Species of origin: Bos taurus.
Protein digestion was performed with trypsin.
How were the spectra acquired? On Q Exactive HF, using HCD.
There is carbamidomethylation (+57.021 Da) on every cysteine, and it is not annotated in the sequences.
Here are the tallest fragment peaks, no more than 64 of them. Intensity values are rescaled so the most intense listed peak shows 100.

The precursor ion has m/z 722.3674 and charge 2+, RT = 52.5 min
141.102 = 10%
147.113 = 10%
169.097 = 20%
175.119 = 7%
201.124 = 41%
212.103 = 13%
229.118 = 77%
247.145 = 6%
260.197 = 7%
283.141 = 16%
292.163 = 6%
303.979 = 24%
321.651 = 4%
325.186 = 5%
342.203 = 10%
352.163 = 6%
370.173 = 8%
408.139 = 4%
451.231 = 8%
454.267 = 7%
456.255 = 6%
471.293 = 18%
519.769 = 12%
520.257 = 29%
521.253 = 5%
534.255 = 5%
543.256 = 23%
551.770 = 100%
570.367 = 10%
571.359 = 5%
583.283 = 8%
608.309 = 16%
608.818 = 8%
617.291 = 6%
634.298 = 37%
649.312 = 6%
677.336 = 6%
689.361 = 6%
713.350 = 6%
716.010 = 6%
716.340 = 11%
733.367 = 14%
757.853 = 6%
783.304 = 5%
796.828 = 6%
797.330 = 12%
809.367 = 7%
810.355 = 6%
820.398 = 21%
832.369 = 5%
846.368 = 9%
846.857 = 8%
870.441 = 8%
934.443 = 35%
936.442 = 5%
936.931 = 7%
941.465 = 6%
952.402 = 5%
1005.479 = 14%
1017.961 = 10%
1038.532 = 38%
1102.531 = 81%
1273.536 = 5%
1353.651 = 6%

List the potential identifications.
DLLPANSVNPM(ox)TR
Conf.: 0.99

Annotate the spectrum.
int PA-CO (141.102), int PA (169.097), y1 (175.119), a2 (201.124), int NP (212.103), b2 (229.118), int PAN (283.141), b3 (342.203), int PANS (370.173), y4-CH4SO (456.255), y10-CH4SO++ (519.769), y4 (520.257), y10-NH3++ (543.256), y10++ (551.770), int PANSVN (583.283), y11++ (608.309), y5 (634.298), y6-NH3 (716.340), y6 (733.367), y7 (820.398), y8-CH4SO (870.441), y8 (934.443), y9 (1005.479), y10-CH4SO (1038.532), y10 (1102.531)

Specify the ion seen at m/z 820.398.
mz=820.398; ion=y7; description=the last 7 residues (SVNPMTR), charge 1+

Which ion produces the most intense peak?
m/z 551.770 is due to y10++, that is, the last 10 residues (PANSVNPMTR), charge 2+.

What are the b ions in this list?
b2 and b3.